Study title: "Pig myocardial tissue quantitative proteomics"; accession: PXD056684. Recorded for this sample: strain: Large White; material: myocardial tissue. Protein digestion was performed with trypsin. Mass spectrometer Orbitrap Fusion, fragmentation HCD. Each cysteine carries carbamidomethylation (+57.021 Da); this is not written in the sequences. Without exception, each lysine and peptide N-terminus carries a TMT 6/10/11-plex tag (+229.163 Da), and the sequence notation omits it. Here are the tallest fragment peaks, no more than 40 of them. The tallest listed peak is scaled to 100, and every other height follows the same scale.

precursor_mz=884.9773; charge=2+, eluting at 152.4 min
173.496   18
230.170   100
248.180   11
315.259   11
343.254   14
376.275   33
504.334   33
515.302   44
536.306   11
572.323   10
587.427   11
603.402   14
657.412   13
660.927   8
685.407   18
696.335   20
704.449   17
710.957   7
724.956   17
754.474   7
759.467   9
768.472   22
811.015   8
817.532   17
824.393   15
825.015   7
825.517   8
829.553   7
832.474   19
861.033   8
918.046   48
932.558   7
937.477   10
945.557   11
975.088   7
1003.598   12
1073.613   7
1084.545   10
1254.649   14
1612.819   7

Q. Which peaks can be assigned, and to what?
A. intact tag 230.170, a1 315.259, b1 343.254, y1 376.275, b3 515.302, y2 536.306, b4 572.323, a5 657.412, b5 685.407, y3 696.335, y4 824.393, b6 832.474, y5 937.477, b7 945.557, b8 1073.613, y6 1084.545, y8 1254.649

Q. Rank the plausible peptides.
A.
1) LGDGLFLQCCK	0.99

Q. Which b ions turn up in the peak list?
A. b1, b3, b4, b5, b6, b7 and b8.